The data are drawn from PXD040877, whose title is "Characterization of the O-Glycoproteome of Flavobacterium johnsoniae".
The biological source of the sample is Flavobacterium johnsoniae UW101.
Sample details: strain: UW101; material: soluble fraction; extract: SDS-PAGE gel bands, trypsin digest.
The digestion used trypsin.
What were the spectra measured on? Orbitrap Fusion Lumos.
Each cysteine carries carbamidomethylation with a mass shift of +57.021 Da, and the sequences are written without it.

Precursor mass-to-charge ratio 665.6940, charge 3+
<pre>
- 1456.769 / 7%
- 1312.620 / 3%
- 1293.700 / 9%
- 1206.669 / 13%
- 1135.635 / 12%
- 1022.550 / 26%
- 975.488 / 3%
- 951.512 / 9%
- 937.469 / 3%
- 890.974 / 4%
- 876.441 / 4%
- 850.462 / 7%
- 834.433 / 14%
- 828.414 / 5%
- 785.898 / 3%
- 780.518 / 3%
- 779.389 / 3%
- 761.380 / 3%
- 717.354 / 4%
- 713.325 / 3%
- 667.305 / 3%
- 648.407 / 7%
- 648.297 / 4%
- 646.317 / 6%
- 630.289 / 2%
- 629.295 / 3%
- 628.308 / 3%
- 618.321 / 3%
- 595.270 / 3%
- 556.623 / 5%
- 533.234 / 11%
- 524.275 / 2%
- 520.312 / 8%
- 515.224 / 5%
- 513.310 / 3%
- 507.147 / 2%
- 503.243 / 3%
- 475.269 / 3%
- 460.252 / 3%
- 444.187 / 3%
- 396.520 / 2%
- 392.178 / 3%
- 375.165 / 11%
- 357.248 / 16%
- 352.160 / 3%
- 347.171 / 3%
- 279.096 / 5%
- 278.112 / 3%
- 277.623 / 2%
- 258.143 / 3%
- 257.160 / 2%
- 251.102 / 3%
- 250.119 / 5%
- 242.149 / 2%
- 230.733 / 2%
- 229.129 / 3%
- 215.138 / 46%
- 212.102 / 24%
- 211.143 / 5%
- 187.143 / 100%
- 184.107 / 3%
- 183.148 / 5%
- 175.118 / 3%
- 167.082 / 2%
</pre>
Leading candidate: TILPNYSAIATSDKYPIK
Assignment confidence: 0.99
Runners-up: -
Calculated mass: 1994.0724 Da; Precursor error: -6.1 ppm; Matched intensity: 76%; Bonds covered: 13 of 17; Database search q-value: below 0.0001; From protein: SAM-dependent chlorinase/fluorinase (Fjoh_2724, A5FGD0); Location: 211-228; Order not shown by the fragments: T1-I2, S12-D13, P16-K18
Identified fragments:
<pre>
- 1456.769 / 7% <y13>
- 1312.620 / 3% <n/a>
- 1293.700 / 9% <y12>
- 1206.669 / 13% <y11>
- 1135.635 / 12% <y10>
- 1022.550 / 26% <y9>
- 975.488 / 3% <n/a>
- 951.512 / 9% <y8>
- 937.469 / 3% <n/a>
- 890.974 / 4% <y16++>
- 876.441 / 4% <n/a>
- 850.462 / 7% <y7>
- 834.433 / 14% <y15++>
- 828.414 / 5% <n/a>
- 785.898 / 3% <y14++>
- 780.518 / 3% <n/a>
- 779.389 / 3% <n/a>
- 761.380 / 3% <n/a>
- 717.354 / 4% <n/a>
- 713.325 / 3% <n/a>
- 667.305 / 3% <n/a>
- 648.407 / 7% <y5>
- 648.297 / 4% <n/a>
- 646.317 / 6% <int PNYSAI>
- 630.289 / 2% <n/a>
- 629.295 / 3% <n/a>
- 628.308 / 3% <n/a>
- 618.321 / 3% <n/a>
- 595.270 / 3% <n/a>
- 556.623 / 5% <y15+++>
- 533.234 / 11% <int PNYSA>
- 524.275 / 2% <n/a>
- 520.312 / 8% <y4>
- 515.224 / 5% <n/a>
- 513.310 / 3% <n/a>
- 507.147 / 2% <n/a>
- 503.243 / 3% <n/a>
- 475.269 / 3% <n/a>
- 460.252 / 3% <n/a>
- 444.187 / 3% <n/a>
- 396.520 / 2% <n/a>
- 392.178 / 3% <n/a>
- 375.165 / 11% <int PNY>
- 357.248 / 16% <y3>
- 352.160 / 3% <n/a>
- 347.171 / 3% <n/a>
- 279.096 / 5% <n/a>
- 278.112 / 3% <int NY>
- 277.623 / 2% <n/a>
- 258.143 / 3% <n/a>
- 257.160 / 2% <n/a>
- 251.102 / 3% <int YS>
- 250.119 / 5% <int NY-CO>
- 242.149 / 2% <n/a>
- 230.733 / 2% <n/a>
- 229.129 / 3% <n/a>
- 215.138 / 46% <b2>
- 212.102 / 24% <int PN>
- 211.143 / 5% <int LP>
- 187.143 / 100% <a2>
- 184.107 / 3% <int PN-CO>
- 183.148 / 5% <int LP-CO>
- 175.118 / 3% <n/a>
- 167.082 / 2% <n/a>
</pre>